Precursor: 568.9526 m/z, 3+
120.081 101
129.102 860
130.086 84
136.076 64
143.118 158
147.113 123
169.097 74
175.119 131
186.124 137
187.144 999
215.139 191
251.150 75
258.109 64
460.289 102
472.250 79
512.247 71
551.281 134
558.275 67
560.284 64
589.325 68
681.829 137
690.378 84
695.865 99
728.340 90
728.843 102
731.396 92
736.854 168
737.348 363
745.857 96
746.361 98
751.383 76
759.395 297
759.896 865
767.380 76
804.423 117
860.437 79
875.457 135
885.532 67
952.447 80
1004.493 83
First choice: TLQTEQEANTEGQKK
Probability: 99%
Other contenders: none
Modifications: none
Formula: C69H117N21O29
Calculated monoisotopic mass: 1703.8326 Da
Mass error: +2.0 ppm
Share of listed intensity explained: 56%
Cleavages seen: 9 of 14
Protein match: A-kinase anchor protein 9 (AKAP9, Q99996)
Protein positions: 3390-3404
Protein's organism: Homo sapiens
Neutral mass: 1703.836 Da
Order not fixed by the main ion series: T1-L2, T4-Q6, G12-K14
Fragment matches: 129.102 y1-H2O | 130.086 y1-NH3 | 147.113 y1 | 187.144 a2 | 215.139 b2 | 258.109 int EQ | 460.289 y4 | 558.275 y10-NH3^2+ | 589.325 y5 | 681.829 y12^2+ | 690.378 y6 | 736.854 y13-H2O^2+ | 737.348 y13-NH3^2+ | 745.857 y13^2+ | 746.361 y13^2+ isotope | 804.423 y7 | 875.457 y8 | 1004.493 y9

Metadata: Species in the dataset: Homo sapiens and Mus musculus. Digestion protease: trypsin. Which instrument? Q Exactive.